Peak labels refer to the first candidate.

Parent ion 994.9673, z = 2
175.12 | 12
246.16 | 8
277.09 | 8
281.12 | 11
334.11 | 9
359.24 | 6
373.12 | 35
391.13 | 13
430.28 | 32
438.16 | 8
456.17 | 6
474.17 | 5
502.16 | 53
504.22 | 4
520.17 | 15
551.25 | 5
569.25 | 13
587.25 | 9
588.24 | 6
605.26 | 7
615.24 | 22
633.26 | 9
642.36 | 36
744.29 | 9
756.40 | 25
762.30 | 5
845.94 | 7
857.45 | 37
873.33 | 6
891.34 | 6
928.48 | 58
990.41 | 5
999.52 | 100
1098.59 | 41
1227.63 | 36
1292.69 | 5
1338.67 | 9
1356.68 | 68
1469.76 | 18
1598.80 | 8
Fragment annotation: [(175.12, "y(1)"), (246.16, "y(2)"), (359.24, "y(3)"), (430.28, "y(4)"), (642.36, "y(6)"), (756.40, "y(7)"), (857.45, "y(8)"), (928.48, "y(9)"), (999.52, "y(10)"), (1098.59, "y(11)"), (1227.63, "y(12)"), (1356.68, "y(13)"), (1469.76, "y(14)"), (1598.80, "y(15)"), (391.13, "b(4)"), (520.17, "b(5)"), (633.26, "b(6)"), (762.30, "b(7)"), (891.34, "b(8)"), (990.41, "b(9)"), (1338.67, "y(13)-H2O"), (373.12, "b(4)-H2O"), (456.17, "b(5)-CH4SO"), (502.16, "b(5)-H2O"), (615.24, "b(6)-H2O"), (744.29, "b(7)-H2O"), (873.33, "b(8)-H2O"), (605.26, "a(6)"), (277.09, "internal M[Oxidation]E"), (334.11, "internal GM[Oxidation]E")]
Peptide: EGGM[Oxidation]EIEEVAATNPDALAR 99%
Theoretical neutral mass: 1987.9157 Da; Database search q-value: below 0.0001; Organism: Frankia alni; Precursor neutral mass: 1987.920 Da; Residues whose order the peaks leave open: E1-M4, P14-D15

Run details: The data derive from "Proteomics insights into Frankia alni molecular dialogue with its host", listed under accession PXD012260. Sample species: Frankia alni ACN14a. The sample: strain: ACN14a. Peptides were generated by digestion with trypsin. MS/MS acquired on Q Exactive.